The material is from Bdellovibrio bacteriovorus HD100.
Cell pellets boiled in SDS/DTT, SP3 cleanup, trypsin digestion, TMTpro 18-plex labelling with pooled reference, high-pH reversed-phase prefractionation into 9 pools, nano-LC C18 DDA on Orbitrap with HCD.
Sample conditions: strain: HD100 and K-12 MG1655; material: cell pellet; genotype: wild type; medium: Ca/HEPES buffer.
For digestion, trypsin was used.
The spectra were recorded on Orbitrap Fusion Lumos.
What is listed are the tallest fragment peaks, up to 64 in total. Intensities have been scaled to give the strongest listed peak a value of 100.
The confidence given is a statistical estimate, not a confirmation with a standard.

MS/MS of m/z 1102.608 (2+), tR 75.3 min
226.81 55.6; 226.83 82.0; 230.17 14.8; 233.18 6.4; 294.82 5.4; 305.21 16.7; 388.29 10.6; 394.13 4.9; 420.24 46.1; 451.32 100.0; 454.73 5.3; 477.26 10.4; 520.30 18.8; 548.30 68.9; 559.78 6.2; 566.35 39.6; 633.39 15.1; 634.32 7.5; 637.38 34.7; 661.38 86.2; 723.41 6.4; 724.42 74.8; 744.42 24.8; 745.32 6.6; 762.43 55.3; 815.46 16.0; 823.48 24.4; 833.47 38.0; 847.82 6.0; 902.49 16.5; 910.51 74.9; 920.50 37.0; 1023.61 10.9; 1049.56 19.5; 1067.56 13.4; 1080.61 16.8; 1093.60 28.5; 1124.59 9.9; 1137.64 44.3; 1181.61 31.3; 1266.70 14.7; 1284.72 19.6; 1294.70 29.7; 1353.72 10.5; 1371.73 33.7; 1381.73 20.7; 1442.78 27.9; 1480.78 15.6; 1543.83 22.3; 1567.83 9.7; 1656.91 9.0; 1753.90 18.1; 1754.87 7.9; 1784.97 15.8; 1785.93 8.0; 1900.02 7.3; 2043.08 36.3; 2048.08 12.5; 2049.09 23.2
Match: (+304.21)-DGAITASFGGISVSADK(+304.21) (prob. 0.99)
Formula: C84[13C]14H160N20[15N]4O32
Calculated monoisotopic mass: 2203.1982 Da
Explained intensity: 79%
Bond coverage: 16 of 16
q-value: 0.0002
From protein: Hemolysin-type calcium binding protein / bacteriocin (frpC, Q6ML14)
Location: 212-228
Taxon: Bdellovibrio bacteriovorus
Assignments: 305.21 tag ion; 420.24 b1; 451.32 y1; 477.26 b2; 520.30 a3; 548.30 b3; 566.35 y2; 633.39 a4; 637.38 y3; 661.38 b4; 724.42 y4; 744.42 b5-H2O; 762.43 b5; 815.46 b6-H2O; 823.48 y5; 833.47 b6; 902.49 b7-H2O; 910.51 y6; 920.50 b7; 1023.61 y7; 1049.56 b8-H2O; 1067.56 b8; 1080.61 y8; 1093.60 precursor-H2O++; 1124.59 b9; 1137.64 y9; 1181.61 b10; 1266.70 y10-H2O; 1284.72 y10; 1294.70 b11; 1353.72 y11-H2O; 1371.73 y11; 1381.73 b12; 1442.78 y12; 1543.83 y13; 1567.83 b14; 1656.91 y14; 1753.90 b16; 1784.97 y16